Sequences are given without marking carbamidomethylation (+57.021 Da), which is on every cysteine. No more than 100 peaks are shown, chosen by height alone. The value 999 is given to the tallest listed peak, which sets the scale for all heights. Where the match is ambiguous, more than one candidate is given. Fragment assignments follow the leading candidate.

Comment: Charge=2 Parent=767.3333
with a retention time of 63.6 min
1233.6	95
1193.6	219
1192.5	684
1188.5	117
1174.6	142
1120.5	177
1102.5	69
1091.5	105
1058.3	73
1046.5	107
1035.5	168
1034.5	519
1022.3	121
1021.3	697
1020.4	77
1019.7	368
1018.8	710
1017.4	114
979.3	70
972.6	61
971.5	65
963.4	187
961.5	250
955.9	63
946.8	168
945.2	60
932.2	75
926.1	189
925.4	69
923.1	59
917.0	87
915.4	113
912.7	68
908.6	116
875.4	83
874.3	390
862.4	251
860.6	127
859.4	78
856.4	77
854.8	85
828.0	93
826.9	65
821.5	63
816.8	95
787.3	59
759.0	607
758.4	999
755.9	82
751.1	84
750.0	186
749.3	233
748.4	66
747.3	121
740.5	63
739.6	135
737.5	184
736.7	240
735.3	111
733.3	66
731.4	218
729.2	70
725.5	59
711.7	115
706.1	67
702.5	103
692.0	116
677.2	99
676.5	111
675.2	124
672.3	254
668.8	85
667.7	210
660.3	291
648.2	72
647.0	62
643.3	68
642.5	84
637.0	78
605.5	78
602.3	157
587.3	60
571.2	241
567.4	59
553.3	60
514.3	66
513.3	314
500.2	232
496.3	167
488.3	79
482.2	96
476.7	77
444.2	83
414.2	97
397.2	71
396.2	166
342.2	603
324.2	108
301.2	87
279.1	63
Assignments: y2 at 342.2, y4 at 500.2, y5 at 571.2, y6 at 672.3, y7 at 787.3, y8 at 874.3, y9 at 1021.3, y10 at 1120.5, y11 at 1233.6, b3 at 301.2, b4 at 414.2, b5 at 513.3, b6 at 660.3, b7 at 747.3, b8 at 862.4, b9 at 963.4, b10 at 1034.5, b11 at 1091.5, b12 at 1192.5, y2-H2O at 324.2, y4-H2O at 482.2, y8-H2O at 856.4, y10-H2O at 1102.5, b4-H2O at 396.2, b5-NH3 at 496.3, b10-NH3 at 1017.4, b12-H2O at 1174.6, precursor-H2O++ at 758.4, b5 iso1 at 514.3, b7 iso1 at 748.4, y8 iso1 at 875.4, y9 iso1 at 1022.3, b10 iso1 at 1035.5, b12 iso1 at 1193.6
Peptide candidates:
#1 NVSLVM[+15.9949]SDTAGTCY: 0.99
PTMs: oxidation on M6; Calculated mass: 1532.6487 Da; Precursor mass error: +2.2 ppm; Bonds covered: 10 of 13; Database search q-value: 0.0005; Source protein: Immunoglobulin mu heavy chain (P0DOX6); Protein positions: 563-576; Species: Homo sapiens; Precursor neutral mass: 1532.652 Da

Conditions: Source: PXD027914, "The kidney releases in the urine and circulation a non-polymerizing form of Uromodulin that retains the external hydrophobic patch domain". The sample analysed here came from Homo sapiens. Proteins were digested with chymotrypsin. Tandem mass spectra were obtained by CID. Low-resolution MS/MS; allow 0.5 m/z on fragment masses.